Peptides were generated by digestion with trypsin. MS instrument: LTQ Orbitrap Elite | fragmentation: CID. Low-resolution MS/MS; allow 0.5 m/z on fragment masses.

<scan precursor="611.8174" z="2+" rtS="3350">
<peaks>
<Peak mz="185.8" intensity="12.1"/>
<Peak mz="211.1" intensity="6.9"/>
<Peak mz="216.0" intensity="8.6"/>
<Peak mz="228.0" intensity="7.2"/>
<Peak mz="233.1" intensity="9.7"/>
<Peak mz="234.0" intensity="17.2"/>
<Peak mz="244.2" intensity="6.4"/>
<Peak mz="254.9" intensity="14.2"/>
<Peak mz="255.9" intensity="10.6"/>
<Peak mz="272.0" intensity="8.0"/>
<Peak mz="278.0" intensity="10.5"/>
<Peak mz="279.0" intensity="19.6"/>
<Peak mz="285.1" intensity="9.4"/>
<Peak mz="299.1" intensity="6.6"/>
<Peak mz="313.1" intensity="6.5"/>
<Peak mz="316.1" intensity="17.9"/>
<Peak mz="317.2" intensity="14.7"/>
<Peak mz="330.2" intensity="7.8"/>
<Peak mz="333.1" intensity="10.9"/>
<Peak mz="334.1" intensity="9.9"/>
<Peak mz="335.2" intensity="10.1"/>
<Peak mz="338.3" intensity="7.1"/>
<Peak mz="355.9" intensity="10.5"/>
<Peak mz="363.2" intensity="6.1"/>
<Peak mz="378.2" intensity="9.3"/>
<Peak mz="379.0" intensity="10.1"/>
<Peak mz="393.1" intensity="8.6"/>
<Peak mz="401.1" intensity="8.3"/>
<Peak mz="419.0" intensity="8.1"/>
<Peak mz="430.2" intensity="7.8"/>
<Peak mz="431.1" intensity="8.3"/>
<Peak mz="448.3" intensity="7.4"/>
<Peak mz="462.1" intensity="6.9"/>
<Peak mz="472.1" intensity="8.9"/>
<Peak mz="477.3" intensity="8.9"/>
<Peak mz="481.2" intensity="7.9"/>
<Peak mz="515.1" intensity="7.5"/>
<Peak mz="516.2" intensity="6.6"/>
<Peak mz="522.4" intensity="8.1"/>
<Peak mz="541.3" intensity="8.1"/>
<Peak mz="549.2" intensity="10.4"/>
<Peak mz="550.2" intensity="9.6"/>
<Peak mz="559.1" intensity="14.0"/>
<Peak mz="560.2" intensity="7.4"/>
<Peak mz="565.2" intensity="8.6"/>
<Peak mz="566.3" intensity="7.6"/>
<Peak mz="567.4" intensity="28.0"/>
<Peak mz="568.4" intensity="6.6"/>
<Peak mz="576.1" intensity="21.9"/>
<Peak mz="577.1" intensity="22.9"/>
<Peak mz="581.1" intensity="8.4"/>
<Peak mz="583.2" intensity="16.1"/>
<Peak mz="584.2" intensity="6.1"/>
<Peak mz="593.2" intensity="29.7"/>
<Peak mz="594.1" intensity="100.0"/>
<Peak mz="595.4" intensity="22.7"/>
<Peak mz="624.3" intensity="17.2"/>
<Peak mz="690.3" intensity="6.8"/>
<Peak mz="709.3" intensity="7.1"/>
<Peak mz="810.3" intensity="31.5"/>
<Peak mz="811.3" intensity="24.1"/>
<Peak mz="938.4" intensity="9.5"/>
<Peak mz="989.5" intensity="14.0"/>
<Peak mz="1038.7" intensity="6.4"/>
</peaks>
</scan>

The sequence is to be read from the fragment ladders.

The neutral mass is 1221.620 Da for the 2+ precursor at m/z 611.8174.

y series, read from the C-terminus, beginning at water plus a proton (19.018):
y2 234.0: +215.0 = tentatively K/Q + S, or N + T, order unknown
y3 363.2: +129.2 = E
y4 477.3: +114.1 = N
y5 624.3: +147.0 = F
y6 810.3: +186.0 = W
y7 938.4: +128.1 = K/Q
What is left from the last y ion to MH+: 284.2 = tentatively F + H, or H + M(+15.99), or K/Q + R, order unknown

b ladder from the N-terminus, baseline proton = 1.007:
b2 185.8: +184.8 = tentatively A + N, or G + K/Q, order unknown
b3 285.1: +99.3 = V
b? 989.5: +704.4 = an unresolved gap
Remainder from the last b ion to MH+ minus water: 215.1 = tentatively K/Q + S, or N + T, order unknown

Putting the steps together: <gap 184.8>V(K/Q)WFNE<gap 215.0>. This is not a full sequence.

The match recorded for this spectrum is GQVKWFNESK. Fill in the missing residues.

184.8: GQ, 185.080 by calculation
215.0: SK, 215.127 by calculation
Calculated mass 1221.614 Da; observed 1221.620 Da.

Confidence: high
Peak assignments: 185.8 (b2) | 216.0 (y2-H2O) | 234.0 (y2) | 285.1 (b3) | 363.2 (y3) | 477.3 (y4) | 581.1 (b5-H2O) | 624.3 (y5) | 810.3 (y6) | 938.4 (y7) | 989.5 (b8)